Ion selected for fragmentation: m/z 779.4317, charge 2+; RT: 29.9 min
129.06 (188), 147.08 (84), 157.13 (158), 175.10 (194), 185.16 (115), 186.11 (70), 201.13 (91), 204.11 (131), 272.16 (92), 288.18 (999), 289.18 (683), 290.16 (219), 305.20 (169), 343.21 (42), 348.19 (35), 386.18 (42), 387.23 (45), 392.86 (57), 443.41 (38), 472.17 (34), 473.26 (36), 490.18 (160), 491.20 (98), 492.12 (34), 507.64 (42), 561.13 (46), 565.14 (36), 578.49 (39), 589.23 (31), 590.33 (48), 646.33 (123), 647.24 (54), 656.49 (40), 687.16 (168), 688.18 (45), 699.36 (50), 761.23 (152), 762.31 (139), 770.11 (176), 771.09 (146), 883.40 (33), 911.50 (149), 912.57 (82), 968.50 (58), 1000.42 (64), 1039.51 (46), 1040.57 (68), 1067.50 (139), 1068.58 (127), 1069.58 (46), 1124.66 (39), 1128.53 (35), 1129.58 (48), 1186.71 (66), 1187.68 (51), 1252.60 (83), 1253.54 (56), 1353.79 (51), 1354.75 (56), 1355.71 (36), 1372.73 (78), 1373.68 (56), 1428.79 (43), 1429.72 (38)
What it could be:
1. AISVGDRIVGVGQTGK at M+1, favoured, 80%
2. AISVGDRIVGVGQ(+0.98)TGK, outside chance, 10%
The extra dalton could be deamidation or an isotope peak.
Precursor neutral mass: 1556.849 Da (M+1 peak)
Assigned peaks (top candidate): y3-NH3 288.18 | y1-H2O 129.06 | parent-H2O(2+) 770.11 | y3 305.20 | y14(2+) 687.16 | y5 490.18 | a2 157.13 | b9 911.50 | b11 1067.50 | y2 204.11 | y7 646.33 | b2 185.16 | b3 272.16 | y1 147.08 | b13 1252.60 | b9 13C 912.57 | y14 1372.73 | y12 1186.71 | b10 968.50 | y14 13C 1373.68 | y14-H2O 1354.75 | b13 13C 1253.54 | y7 13C 647.24 | b14 1353.79 | y12 13C 1187.68 | b7 699.36 | y11 1129.58 | a11 1039.51 | a4 343.21 | b12 1124.66 | y5-NH3 473.26 | y5-H2O 472.17 | y6 589.23

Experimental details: Protein digestion was performed with trypsin. Mass spectrometer: Orbitrap Fusion. Fragmentation method: HCD. The fragment scans are low resolution (about ±0.5 m/z).